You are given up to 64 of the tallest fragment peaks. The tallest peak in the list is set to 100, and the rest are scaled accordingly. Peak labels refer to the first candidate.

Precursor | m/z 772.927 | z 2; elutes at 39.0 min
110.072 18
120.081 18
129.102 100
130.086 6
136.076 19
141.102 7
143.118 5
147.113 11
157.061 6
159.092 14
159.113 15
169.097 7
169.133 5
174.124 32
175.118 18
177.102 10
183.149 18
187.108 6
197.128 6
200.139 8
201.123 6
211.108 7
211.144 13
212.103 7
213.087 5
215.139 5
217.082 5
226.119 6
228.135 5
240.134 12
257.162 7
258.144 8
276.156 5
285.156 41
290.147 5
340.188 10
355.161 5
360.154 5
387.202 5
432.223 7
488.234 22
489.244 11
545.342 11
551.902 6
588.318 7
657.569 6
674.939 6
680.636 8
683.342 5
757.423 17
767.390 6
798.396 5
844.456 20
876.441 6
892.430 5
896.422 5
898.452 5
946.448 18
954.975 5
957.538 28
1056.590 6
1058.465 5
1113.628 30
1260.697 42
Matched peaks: {"120.081": "immonium F", "129.102": "a1", "175.118": "y1", "201.123": "int(LS)", "213.087": "int(PD)", "257.162": "a2", "285.156": "b2", "432.223": "b3", "489.244": "b4", "545.342": "y4", "588.318": "b5", "757.423": "y6", "844.456": "y7", "957.538": "y8", "1113.628": "y10", "1260.697": "y11"}
Rank 1: (cam)-VQFGVLSPDELKR (0.65)

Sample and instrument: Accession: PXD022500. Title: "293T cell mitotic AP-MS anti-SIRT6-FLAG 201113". This one is from Homo sapiens. Experimental condition: strain: HEK293T; material: cells; treatment: paclitaxel (mitotic arrest); time: mitosis; medium: DMEM with 10% fetal bovine serum; extract: anti-FLAG immunoprecipitation, in-gel digest. Proteolysis: trypsin. The peptide ions were fragmented by HCD; the mass spectrometer was Q Exactive HF.